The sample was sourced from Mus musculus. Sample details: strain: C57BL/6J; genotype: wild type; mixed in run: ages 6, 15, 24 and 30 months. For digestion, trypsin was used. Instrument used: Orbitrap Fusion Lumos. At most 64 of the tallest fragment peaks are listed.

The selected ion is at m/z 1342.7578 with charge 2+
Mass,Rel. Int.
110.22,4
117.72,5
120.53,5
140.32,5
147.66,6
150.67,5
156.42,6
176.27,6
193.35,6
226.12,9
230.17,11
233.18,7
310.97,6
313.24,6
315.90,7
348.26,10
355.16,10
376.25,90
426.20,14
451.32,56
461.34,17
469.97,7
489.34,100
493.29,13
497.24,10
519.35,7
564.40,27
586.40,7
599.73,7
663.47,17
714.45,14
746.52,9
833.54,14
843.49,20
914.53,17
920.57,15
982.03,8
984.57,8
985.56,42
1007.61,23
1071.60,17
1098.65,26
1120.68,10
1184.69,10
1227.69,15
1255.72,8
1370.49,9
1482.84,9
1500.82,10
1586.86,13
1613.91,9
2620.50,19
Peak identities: {"451.32": "y1 +K[+304.2071]", "564.40": "y2 +I", "663.47": "y3 +V", "984.57": "y6 +SSM[+15.9949]", "1071.60": "y7 +S", "1184.69": "y8 +I", "1255.72": "y9 +A", "1586.86": "y12 +ETT", "376.25": "b1 +[+304.2071]-A", "489.34": "b2 +L", "714.45": "b4 +PQ", "843.49": "b5 +E", "914.53": "b6 +A", "985.56": "b7 +A", "1098.65": "b8 +I", "1227.69": "b9 +E", "1500.82": "b12 +TTA", "1613.91": "b13 +I", "833.54": "y5-CH4SO", "920.57": "y6-CH4SO", "1007.61": "y7-CH4SO", "348.26": "a1", "461.34": "a2", "226.12": "int(PQ)", "355.16": "int(PQE)", "426.20": "int(PQEA)", "497.24": "int(PQEAA)"}
Best match: [+304.2071]-ALPQEAAIETTAISSSM[+15.9949]VIK[+304.2071]
P(correct): 99%
PTMs: a TMTpro tag on the N-terminus, oxidation on M17 and a TMTpro tag on K20; Theoretical neutral mass: 2683.4963 Da; Precursor error: +1.8 ppm; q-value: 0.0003; From protein: Titin (Ttn, A2ASS6); Taxon: Mus musculus; Observed mass: 2683.501 Da; Order taken from the database: P3-Q4, S15-M17